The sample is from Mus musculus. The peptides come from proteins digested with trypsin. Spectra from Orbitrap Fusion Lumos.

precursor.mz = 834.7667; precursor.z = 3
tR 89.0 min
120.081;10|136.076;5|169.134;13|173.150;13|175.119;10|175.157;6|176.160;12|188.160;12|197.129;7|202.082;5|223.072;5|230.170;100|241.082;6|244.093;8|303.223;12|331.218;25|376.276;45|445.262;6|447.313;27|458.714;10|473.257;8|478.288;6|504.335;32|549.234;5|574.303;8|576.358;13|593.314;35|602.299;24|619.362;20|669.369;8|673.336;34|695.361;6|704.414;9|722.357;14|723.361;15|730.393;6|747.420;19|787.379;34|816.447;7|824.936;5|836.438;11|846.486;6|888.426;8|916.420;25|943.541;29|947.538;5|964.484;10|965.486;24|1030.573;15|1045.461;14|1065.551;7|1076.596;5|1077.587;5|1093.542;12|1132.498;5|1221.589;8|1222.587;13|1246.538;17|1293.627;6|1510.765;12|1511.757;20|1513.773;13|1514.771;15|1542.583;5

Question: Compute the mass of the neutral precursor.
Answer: It comes to 2501.278 Da, via (m/z − 1.00728) × 3.

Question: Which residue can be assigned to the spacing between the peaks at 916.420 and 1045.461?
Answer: Spacing 129.041 -> glutamate (E), residue mass 129.043.

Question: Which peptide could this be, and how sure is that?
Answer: (+229.16)-GGEEANEESNLLSPVQDGAK(+229.16)
Confidence in the match: 0.99

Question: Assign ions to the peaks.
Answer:
m/z 230.170: cleaved tag
m/z 376.276: y1
m/z 673.336: b5
m/z 787.379: b6
m/z 504.335: y3
m/z 943.541: y7
m/z 447.313: y2
m/z 916.420: b7
m/z 602.299: b4
m/z 619.362: y4
m/z 747.420: y5
m/z 1246.538: b10
m/z 1030.573: y8
m/z 1045.461: b8
m/z 244.093: internal DGA
m/z 473.257: b3
m/z 888.426: a7
m/z 574.303: a4
m/z 730.393: y5-17
m/z 445.262: a3
m/z 846.486: y6
m/z 1132.498: b9
Another precursor seems to contribute: (+229.16)-TFDELEQEAK(+229.16), charge 2, m/z 834.45; its peaks: b2 478.288, y3 576.358, b3 593.314, y4 704.414, b4 722.357, b6 964.484, b8 1221.589